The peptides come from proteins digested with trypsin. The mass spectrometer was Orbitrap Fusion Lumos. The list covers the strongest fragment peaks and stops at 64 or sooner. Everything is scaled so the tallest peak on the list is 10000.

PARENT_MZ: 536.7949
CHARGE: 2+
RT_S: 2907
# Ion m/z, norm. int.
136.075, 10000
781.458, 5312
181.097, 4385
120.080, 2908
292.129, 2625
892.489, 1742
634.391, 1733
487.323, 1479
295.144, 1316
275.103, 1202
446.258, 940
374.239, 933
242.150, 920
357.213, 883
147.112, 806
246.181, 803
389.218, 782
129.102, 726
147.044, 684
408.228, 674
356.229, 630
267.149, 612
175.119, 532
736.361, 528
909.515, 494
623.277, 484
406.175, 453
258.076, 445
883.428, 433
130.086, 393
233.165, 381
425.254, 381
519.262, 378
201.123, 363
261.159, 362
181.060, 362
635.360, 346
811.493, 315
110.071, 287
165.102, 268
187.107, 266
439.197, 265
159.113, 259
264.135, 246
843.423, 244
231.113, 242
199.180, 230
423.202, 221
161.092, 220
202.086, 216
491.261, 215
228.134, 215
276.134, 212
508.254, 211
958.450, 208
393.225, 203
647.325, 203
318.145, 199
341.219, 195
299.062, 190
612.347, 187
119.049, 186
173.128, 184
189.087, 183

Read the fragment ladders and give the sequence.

The precursor sits at m/z 536.7949 with charge 2+, so the neutral mass is 1071.575 Da.

The y-ion series, read from the C-terminus, with a start of 19.018 (water plus a proton):
y1 147.112: +128.094 = K
y2 246.181: +99.069 = V
y3 374.239: +128.058 = Q
y4 487.323: +113.084 = L/I
y5 634.391: +147.068 = F
y6 781.458: +147.067 = F
y7 909.515: +128.057 = Q
From the final y ion to the whole peptide (MH+): 163.07 = Y

b ladder (N-terminus first), start = proton (1.007):
b2 292.129: +291.122 = a gap that could be Q + Y
b3 439.197: +147.068 = F

Sequence matched: YQFFLQVK (theoretical mass 1071.575 Da). The steps do not tell L from I, so the letters chosen there are not shown by the ladders.

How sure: near certain, 99%
Fragment ions: immonium F 120.080, y1-18 129.102, y1-17 130.086, immonium Y 136.075, y1 147.112, internal-QV 228.134, internal-FL-28 233.165, internal-LQ 242.150, y2 246.181, internal-FL 261.159, a2 264.135, internal-FF-28 267.149, b2-17 275.103, internal-QF 276.134, b2 292.129, internal-FF 295.144, internal-LQV 341.219, y3-18 356.229, y3-17 357.213, y3 374.239, internal-FLQ 389.218, internal-FFL 408.228, internal-QFF 423.202, b3 439.197, y4 487.323, y5 634.391, y6 781.458, y7-17 892.489, y7 909.515